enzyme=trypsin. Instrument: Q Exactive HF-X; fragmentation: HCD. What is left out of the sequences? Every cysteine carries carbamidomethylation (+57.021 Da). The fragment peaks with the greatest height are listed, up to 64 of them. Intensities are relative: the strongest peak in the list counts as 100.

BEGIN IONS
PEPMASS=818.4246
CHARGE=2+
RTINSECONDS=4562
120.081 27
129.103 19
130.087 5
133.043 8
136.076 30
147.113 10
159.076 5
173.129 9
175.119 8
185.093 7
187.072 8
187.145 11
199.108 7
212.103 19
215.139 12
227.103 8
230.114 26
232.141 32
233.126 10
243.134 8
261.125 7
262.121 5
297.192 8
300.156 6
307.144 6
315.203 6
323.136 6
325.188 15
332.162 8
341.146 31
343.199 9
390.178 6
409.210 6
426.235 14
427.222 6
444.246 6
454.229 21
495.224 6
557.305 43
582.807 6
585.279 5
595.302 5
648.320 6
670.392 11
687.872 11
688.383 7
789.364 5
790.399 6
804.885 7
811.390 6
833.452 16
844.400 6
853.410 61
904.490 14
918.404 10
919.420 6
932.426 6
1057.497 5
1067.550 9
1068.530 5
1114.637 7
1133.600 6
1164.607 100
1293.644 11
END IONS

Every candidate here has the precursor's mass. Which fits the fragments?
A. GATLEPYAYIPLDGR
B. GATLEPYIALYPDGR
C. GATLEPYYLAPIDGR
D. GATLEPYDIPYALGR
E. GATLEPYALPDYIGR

A, sequence GATLEPYAYIPLDGR. Matching the b and y ions to the spectrum gives 12 for A, 9 for B, 10 for C, 9 for D and 10 for E.

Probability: 99%
Labelled peaks: {"y1": 175.119, "y2": 232.141, "y5": 557.305, "y6": 670.392, "y7": 833.452, "y8": 904.490, "y9": 1067.550, "y10": 1164.607, "y10 2+": 582.807, "y11": 1293.644, "b3": 230.114, "b4": 343.199, "b3-H2O": 212.103, "b4-H2O": 325.188, "b5-H2O": 454.229, "a4": 315.203, "internal TL-CO": 187.145, "internal EP-CO": 199.108, "internal TL": 215.139, "internal EP": 227.103, "internal LE": 243.134, "internal PY": 261.125, "internal PYA": 332.162, "internal PYAY": 495.224, "imm(Y)": 136.076}